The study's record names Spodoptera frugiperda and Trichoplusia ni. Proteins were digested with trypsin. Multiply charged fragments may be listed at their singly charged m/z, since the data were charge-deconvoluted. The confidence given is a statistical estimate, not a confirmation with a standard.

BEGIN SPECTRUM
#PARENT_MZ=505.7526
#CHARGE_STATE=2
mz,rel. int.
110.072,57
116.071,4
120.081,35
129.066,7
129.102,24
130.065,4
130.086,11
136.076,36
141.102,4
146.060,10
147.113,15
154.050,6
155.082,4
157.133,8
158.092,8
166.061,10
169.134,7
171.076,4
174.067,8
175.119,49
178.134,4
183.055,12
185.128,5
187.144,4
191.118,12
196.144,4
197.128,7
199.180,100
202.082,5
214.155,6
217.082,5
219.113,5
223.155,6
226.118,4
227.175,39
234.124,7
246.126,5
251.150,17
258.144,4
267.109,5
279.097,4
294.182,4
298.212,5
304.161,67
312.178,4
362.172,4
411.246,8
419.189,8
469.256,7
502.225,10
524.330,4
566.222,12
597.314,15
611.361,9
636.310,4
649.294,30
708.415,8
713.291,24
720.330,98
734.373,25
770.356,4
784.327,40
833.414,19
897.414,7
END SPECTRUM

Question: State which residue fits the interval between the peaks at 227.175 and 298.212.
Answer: A gap of 71.037 fits alanine (A), residue mass 71.037.

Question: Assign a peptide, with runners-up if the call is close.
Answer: LLAFM(ox)DER - 99%

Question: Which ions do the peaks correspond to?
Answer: 120.081 [imm F], 158.092 [y1-NH3], 175.119 [y1], 199.180 [a2], 227.175 [b2], 298.212 [b3], 304.161 [y2], 419.189 [y3], 502.225 [y4-CH4SO], 566.222 [y4], 649.294 [y5-CH4SO], 713.291 [y5], 720.330 [y6-CH4SO], 784.327 [y6], 833.414 [y7-CH4SO], 897.414 [y7]

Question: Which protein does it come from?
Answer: Trithorax group protein osa isoform X1 (LOC118277936, A0A9R0DGX0, Spodoptera frugiperda), residues 632 to 639; the same sequence is also encoded elsewhere (other genes: 1).